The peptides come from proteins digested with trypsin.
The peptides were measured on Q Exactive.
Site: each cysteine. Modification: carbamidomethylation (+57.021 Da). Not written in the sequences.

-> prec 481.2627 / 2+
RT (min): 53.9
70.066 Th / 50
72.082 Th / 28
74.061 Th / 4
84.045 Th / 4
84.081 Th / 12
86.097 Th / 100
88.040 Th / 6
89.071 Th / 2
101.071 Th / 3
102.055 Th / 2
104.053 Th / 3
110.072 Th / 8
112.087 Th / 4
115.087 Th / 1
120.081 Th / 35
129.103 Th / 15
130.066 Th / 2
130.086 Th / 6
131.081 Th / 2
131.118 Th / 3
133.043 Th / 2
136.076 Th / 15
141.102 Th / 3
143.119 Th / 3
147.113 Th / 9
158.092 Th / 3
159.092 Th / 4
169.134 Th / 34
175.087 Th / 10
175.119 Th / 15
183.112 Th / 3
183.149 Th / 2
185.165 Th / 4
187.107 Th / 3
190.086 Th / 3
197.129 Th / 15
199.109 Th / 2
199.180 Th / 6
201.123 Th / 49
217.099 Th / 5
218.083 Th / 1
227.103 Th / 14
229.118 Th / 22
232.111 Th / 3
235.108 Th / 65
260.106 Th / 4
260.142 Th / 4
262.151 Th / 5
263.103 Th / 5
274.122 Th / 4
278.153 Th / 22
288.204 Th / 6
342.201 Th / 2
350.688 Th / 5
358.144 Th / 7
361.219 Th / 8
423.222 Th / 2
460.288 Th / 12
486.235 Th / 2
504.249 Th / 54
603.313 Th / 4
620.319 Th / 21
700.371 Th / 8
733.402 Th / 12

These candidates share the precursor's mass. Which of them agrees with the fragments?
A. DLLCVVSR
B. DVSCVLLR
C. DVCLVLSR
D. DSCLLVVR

Answer: A
Matched b and y ion counts: 9 for A, 2 for B, 3 for C and 1 for D.

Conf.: 0.99
Annotated peaks:
175.119,y1
262.151,y2
361.219,y3
460.288,y4
620.319,y5
733.402,y6
229.118,b2
342.201,b3
700.371,b6
158.092,y1-NH3
88.040,a1
201.123,a2
72.082,Imm-V
86.097,Imm-L/I
112.087,Imm-R-NH3
133.043,Imm-C(cam)